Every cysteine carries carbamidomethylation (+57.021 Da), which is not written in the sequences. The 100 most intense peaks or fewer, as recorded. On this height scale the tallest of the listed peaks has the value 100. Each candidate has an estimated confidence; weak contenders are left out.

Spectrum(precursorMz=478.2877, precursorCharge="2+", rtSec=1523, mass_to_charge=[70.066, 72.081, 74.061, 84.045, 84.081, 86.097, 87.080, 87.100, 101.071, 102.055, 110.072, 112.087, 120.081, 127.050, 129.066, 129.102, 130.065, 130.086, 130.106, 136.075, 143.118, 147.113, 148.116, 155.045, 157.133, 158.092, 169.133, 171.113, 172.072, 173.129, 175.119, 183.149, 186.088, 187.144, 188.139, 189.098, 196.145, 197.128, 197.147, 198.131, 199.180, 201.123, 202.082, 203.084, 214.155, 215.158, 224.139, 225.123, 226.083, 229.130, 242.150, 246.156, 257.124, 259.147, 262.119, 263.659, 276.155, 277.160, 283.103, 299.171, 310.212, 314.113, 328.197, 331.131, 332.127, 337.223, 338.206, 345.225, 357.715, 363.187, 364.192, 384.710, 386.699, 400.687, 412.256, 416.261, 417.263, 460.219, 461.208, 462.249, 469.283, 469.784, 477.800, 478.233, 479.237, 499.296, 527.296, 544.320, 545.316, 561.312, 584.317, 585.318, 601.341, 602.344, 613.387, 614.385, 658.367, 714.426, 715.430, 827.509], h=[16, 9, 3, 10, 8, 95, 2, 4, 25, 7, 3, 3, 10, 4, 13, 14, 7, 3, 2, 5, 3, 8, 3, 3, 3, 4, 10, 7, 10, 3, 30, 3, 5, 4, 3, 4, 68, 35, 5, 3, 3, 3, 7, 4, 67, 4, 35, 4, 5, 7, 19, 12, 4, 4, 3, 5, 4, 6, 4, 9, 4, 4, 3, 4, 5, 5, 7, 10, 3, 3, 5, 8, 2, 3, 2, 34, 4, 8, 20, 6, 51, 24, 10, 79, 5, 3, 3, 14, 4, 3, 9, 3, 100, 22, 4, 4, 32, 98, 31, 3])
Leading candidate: QIIGQAVAR (prob. 0.99)
Modified residues: none; Elemental formula: C41H74N14O12; Monoisotopic mass: 954.5611 Da; Mass error: -0.2 ppm; Bonds covered: 8 of 8; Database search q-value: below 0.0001; Organism: Frankia alni
Annotation: imm(V) at 72.081, imm(Q-NH3) at 84.045, imm(L/I) at 86.097, imm(L/I) M+1 at 87.100, a1 at 101.071, imm(R-NH3) at 112.087, int IG-CO at 143.118, y1-NH3 at 158.092, int IG at 171.113, y1 at 175.119, int GQ at 186.088, a2 at 214.155, a2 M+1 at 215.158, b2-H2O at 224.139, b2-NH3 at 225.123, y2-NH3 at 229.130, b2 at 242.150, y2 at 246.156, int GQA at 257.124, int IGQ at 299.171, y3-NH3 at 328.197, b3-H2O at 337.223, b3-NH3 at 338.206, y3 at 345.225, y7++ at 357.715, b4 at 412.256, y4 at 416.261, y4 M+1 at 417.263, precursor-H2O++ at 469.283, precursor-H2O++ M+1 at 469.784, y5-NH3 at 527.296, y5 at 544.320, y6-NH3 at 584.317, y6-NH3 M+1 at 585.318, y6 at 601.341, y6 M+1 at 602.344, y7 at 714.426, y7 M+1 at 715.430, y8 at 827.509

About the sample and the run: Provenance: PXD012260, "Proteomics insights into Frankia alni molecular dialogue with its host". Sample: Frankia alni ACN14a. Sample conditions: strain: ACN14a. Protease for the digest: trypsin. Instrument used: Q Exactive.